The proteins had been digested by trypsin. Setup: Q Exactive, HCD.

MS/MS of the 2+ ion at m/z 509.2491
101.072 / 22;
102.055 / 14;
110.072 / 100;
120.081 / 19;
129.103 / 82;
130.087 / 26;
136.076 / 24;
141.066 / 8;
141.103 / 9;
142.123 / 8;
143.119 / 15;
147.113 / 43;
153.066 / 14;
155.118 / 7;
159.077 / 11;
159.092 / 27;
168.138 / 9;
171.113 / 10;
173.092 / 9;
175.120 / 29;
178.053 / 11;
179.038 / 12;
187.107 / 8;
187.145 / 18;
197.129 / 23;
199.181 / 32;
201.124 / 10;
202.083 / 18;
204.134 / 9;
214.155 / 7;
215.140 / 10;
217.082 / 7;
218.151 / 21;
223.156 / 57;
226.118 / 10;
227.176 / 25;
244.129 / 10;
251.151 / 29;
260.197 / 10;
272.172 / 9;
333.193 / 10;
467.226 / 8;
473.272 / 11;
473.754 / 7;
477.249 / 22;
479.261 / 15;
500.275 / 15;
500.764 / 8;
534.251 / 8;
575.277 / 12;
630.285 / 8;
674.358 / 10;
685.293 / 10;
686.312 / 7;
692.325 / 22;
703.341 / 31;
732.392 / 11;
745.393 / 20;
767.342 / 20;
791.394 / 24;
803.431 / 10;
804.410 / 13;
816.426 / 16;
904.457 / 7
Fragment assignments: imm H (110.07); y1-H2O (129.10); y1-NH3 (130.09); y1 (147.11); imm W (159.09); a2 (223.16); b2 (251.15); y2 (333.19); b4 (467.23); precursor-CH4SO(2+) (477.25); b6 (685.29); y6-CH4SO (703.34); y6 (767.34); y7-CH4SO (816.43)
Peptide: HITDM[+15.9949]AWK, probability 98%
PTMs: oxidation on M5 | Chemical formula: C45H68N12O13S | Mass error: +8.5 ppm | Bonds covered: 4 of 7 | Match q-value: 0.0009 | Neutral mass: 1016.484 Da | Cleavage: one end was not made by the enzyme | Order not shown by the fragments: H1-I2, T3-D4, M5-A6